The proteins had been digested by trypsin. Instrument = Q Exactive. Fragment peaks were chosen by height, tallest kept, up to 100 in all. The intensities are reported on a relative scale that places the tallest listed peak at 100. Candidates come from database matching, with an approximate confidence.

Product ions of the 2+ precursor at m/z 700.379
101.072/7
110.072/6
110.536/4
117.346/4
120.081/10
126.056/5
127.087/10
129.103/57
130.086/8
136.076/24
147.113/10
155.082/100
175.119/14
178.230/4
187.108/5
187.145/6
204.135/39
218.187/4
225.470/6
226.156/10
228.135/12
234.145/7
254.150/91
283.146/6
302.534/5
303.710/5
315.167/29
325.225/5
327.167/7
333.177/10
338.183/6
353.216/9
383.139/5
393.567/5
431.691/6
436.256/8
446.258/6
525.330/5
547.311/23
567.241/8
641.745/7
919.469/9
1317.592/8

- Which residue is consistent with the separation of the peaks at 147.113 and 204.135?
  The gap equals 57.022 and corresponds to glycine (G), which has a residue mass of 57.021.

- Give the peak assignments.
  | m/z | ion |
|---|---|
| 147.113 | y1 +K |
| 204.135 | y2 +G |
| 333.177 | y3 +E |
| 446.258 | y4 +I |
| 547.311 | y5 +T |
| 919.469 | y9 |
| 155.082 | b2 +PG |
| 254.150 | b3 +V |
| 353.216 | b4 +V |
| 129.103 | y1-H2O |
| 130.086 | y1-NH3 |
| 187.108 | y2-NH3 |
| 315.167 | y3-H2O |
| 127.087 | a2 |
| 226.156 | a3 |
| 325.225 | a4 |
| 228.135 | internal VQ |
| 101.072 | Imm-Q |

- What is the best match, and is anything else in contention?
  PGVVQEGSVTIEGK (0.99)

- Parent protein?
  Glucose/galactose-binding lipoprotein (HMPREF9195_01199, A0AA87NS62, Treponema medium), residues 137 to 150.